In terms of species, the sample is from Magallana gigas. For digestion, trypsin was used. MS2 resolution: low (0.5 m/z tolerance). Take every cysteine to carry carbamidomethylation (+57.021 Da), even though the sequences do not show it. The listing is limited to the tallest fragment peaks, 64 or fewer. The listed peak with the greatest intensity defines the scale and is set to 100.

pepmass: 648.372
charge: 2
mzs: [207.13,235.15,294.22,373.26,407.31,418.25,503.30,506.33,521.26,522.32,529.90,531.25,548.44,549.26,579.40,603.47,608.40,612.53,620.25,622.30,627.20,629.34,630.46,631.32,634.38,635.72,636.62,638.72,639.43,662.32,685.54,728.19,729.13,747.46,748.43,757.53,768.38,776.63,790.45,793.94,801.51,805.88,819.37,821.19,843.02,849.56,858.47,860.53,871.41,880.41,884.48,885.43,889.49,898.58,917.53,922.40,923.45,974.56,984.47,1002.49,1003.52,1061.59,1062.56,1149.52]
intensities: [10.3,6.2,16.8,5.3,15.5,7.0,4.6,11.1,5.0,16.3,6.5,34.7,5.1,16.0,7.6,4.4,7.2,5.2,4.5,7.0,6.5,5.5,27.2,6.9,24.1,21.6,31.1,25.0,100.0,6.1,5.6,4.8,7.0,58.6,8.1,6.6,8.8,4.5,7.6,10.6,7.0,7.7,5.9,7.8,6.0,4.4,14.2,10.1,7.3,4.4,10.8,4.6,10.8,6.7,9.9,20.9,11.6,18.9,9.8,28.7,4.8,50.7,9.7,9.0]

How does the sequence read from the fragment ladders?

The neutral mass is 1294.729 Da for the 2+ precursor at m/z 648.372.

The y ions, taken from the C-terminus, build up from water plus a proton (19.018):
y2 294.22: +275.20 = possibly C(+57.02) + D, or F + K/Q, or K/Q + M(+15.99) (order not shown)
y3 407.31: +113.09 = L/I
y4 506.33: +99.02 = V
y5 634.38: +128.05 = K/Q
y6 747.46: +113.08 = L/I
y7 860.53: +113.07 = L/I
y8 917.53: +57.00 = G
y9 974.56: +57.03 = G
y10 1061.59: +87.03 = S
From the final y ion to the full peptide (MH+): 234.15 = possibly A + Y, or F + S, or H + P, or M(+15.99) + S (order not shown)

For the b series, read from the N-terminus and start from a proton (1.007):
b2 235.15: +234.14 = possibly A + Y, or F + S, or H + P, or M(+15.99) + S (order not shown)
b ion 549.26: +314.11 = possibly K/Q + W (order not shown)
b ion 662.32: +113.06 = L/I
b ion 790.45: +128.13 = K/Q
b ion 889.49: +99.04 = V
b ion 1002.49: +113.00 = L/I
b ion 1149.52: +147.03 = F
Taking water and the last b ion from MH+ leaves 128.21 = K/Q

These singly charged ions give only part of the sequence: [234.14 Da]SGGLL(K/Q)VLF(K/Q). Mass does not tell L from I, so L stands for either.

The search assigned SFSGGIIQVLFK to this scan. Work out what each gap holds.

SF accounts for the 234.14 gap (calc. 234.100).
Total: 1294.729 Da calculated, 1294.729 Da from the precursor.

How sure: 0.99
Ion assignments: a2 207.13 | b2 235.15 | y2 294.22 | y3 407.31 | b5-H2O 418.25 | y4 506.33 | a6 521.26 | y10-H2O²⁺ 522.32 | b6-H2O or y10²⁺ 531.25 | b6 549.26 | y5 634.38 | p-H2O²⁺ 639.43 | b7 662.32 | y6 747.46 | y6 iso1 748.43 | b8 790.45 | y7 860.53 | b9-H2O 871.41 | b9 889.49 | y8 917.53 | y9 974.56 | b10-H2O 984.47 | b10 1002.49 | b10 iso1 1003.52 | y10 1061.59 | y10 iso1 1062.56 | b11 1149.52